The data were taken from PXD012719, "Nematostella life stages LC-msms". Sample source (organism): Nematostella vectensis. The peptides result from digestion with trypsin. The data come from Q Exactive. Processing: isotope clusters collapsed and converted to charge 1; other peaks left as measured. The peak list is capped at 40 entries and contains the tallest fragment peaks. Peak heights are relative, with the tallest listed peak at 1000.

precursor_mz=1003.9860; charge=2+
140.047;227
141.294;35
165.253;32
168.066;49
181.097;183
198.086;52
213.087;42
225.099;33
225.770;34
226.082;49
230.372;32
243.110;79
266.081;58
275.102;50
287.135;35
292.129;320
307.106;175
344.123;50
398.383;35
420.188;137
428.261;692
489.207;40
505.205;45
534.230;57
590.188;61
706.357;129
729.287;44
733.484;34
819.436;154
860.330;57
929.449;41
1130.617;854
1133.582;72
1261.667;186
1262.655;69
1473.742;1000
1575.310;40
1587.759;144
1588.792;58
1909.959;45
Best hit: YQQNPDMPTILYDGPVR
Probability correct: 0.99
Alternative assignments: none found
Mods: none
Molecular formula: C89H135N23O28S
Monoisotopic mass: 2005.9568 Da
Precursor mass error: +0.3 ppm
Explained intensity: 69%
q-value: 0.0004
Order not shown by the fragments: Y1-Q2, P5-D6, P8-I10, Y12-D13, G14-R17
Matched peaks: int PD at 213.087, int QN at 243.110, b2-NH3 at 275.102, b2 at 292.129, b3 at 420.188, y4 at 428.261, b4 at 534.230, y6 at 706.357, b6-NH3 at 729.287, y7 at 819.436, b7-NH3 at 860.330, y10 at 1130.617, y11 at 1261.667, y13 at 1473.742